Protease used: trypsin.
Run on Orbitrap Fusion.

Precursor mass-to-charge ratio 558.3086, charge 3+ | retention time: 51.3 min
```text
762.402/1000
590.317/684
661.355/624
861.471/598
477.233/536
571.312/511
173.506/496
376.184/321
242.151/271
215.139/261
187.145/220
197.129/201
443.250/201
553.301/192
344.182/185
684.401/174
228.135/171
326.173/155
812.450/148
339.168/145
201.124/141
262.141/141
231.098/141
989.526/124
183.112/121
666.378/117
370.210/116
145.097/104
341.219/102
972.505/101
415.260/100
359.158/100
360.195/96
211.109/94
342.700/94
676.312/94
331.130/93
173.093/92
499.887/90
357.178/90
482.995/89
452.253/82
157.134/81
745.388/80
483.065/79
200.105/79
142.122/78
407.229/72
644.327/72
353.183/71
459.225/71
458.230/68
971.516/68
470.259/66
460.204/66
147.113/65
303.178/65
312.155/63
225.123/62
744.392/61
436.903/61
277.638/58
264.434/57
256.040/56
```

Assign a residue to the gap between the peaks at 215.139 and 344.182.
The match is glutamate (E): gap 129.043, residue mass 129.043.

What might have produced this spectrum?
LTEVQLQVTALTNDK (prob. 0.99)

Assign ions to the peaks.
  762.402 y7
  590.317 y5
  661.355 y6
  861.471 y8
  477.233 y4
  571.312 b5
  376.184 y3
  242.151 internal QL
  215.139 b2
  187.145 a2
  197.129 b2-H2O
  443.250 b4
  553.301 b5-H2O
  344.182 b3
  684.401 b6
  228.135 internal VQ
  326.173 b3-H2O
  812.450 b7
  339.168 internal EVQ-H2O
  201.124 internal VT
  262.141 y2
  231.098 internal TE
  989.526 y9
  183.112 internal VT-H2O
  666.378 b6-H2O
  370.210 internal QLQ
  145.097 internal TA-CO
  341.219 internal VQL
  972.505 y9-NH3
  415.260 a4
  359.158 y3-NH3
  173.093 internal TA
  357.178 internal EVQ
  644.327 y6-NH3
  459.225 y4-H2O
  458.230 internal TEVQ
  971.516 y9-H2O
  470.259 internal EVQL
  460.204 y4-NH3
  147.113 y1
  744.392 y7-H2O

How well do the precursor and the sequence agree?
We calculate m/z 558.3087, so the error is -0.2 ppm.

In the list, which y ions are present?
y1, y2, y3, y4, y5, y6, y7, y8 and y9.

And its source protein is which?
Paramyosin (MEDL_24660, A0A8S3RM96), residues 640 to 654.

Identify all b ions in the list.
b2, b3, b4, b5, b6 and b7.